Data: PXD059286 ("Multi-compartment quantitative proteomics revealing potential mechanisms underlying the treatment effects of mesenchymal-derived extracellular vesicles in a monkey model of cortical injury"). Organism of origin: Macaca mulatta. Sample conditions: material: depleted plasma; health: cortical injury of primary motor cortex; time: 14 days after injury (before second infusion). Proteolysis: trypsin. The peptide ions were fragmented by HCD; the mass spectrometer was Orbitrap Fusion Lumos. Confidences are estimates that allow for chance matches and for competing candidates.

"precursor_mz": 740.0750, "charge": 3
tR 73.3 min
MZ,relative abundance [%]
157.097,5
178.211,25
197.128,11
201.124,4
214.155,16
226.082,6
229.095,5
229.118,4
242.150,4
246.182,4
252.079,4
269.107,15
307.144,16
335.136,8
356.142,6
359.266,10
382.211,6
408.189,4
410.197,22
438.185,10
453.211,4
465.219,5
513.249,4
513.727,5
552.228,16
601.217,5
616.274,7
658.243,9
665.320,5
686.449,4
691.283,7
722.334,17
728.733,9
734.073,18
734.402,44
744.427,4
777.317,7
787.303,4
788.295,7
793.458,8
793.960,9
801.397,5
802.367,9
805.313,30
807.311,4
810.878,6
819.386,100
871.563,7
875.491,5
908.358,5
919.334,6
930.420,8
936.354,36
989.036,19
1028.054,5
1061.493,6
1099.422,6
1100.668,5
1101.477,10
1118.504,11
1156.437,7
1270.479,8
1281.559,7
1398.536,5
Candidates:
1. QINNYVEKETQGKIVDLVK | high, 90%
Molecular formula: C98H164N26O32 | Explained intensity: 24%
Annotation:
246.182,y2
359.266,y3
686.449,y6
871.563,y8
1100.668,y10
793.458,y14²⁺
989.036,y17²⁺
242.150,b2
453.211,b4-NH3
616.274,b5-NH3
665.320,b11-H2O²⁺
214.155,a2
734.073,precursor-H2O³⁺
734.402,precursor-NH3³⁺
793.960,y14²⁺ 13C
Likely also present: MHSMNGFMYGNQPGLNMC(cam)K/3 at m/z 739.64, with b2 269.107, y2 307.144, b3 356.142, y3 438.185, y4 552.228, b6 658.243, y6 722.334, b7 805.313, y7 819.386, b8 936.354, y9 1061.493, b9 1099.422, y10 1118.504, b10 1156.437, b11 1270.479, b12 1398.536